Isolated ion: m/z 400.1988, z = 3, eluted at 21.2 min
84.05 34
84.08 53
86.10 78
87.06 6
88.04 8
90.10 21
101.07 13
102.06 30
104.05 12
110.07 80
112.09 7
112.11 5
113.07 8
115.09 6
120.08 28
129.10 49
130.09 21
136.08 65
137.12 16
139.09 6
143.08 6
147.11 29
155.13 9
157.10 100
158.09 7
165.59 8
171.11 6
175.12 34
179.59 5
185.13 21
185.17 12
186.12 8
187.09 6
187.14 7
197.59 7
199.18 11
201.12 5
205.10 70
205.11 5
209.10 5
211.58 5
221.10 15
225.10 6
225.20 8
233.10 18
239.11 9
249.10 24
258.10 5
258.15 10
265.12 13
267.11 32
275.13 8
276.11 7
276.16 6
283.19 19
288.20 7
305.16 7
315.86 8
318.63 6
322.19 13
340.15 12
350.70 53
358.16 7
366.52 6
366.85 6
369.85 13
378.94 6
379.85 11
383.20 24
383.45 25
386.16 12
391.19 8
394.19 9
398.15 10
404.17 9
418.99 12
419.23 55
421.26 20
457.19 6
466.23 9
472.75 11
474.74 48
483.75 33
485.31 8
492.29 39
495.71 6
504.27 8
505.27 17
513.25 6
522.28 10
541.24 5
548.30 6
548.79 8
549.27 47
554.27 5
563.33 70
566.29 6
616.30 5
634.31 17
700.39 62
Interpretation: TMQ[Deamidated]HHAAVFR (near certain)
Modifications: deamidation on Q3 | From protein: Succinate dehydrogenase [ubiquinone] flavoprotein subunit, mitochondrial (SdhA, Q94523) | Protein positions: 516-525 | Taxon: Drosophila melanogaster
Fragment assignments: 104.05 = imm(M), 110.07 = imm(H), 112.09 = imm(R-NH3), 120.08 = imm(F), 158.09 = y1-NH3, 175.12 = y1, 205.10 = a2, 233.10 = b2, 305.16 = y2-NH3, 318.63 = b5(2+), 322.19 = y2, 350.70 = y6(2+), 366.52 = y9(3+), 366.85 = y9(3+) iso1, 394.19 = precursor-H2O(3+), 398.15 = int MQ[Deamidated]H, 404.17 = int Q[Deamidated]HH, 419.23 = y7(2+), 421.26 = y3, 483.75 = y8(2+), 492.29 = y4, 549.27 = y9(2+), 563.33 = y5, 700.39 = y6

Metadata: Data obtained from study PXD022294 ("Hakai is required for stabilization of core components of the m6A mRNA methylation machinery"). Species: Drosophila melanogaster. Sample details: strain: S2R+; material: cells; silac mix: Hakai knockdown (heavy) vs lacZ control knockdown (light), forward. Cleavage enzyme: trypsin. Which instrument and fragmentation? Q Exactive Plus and HCD.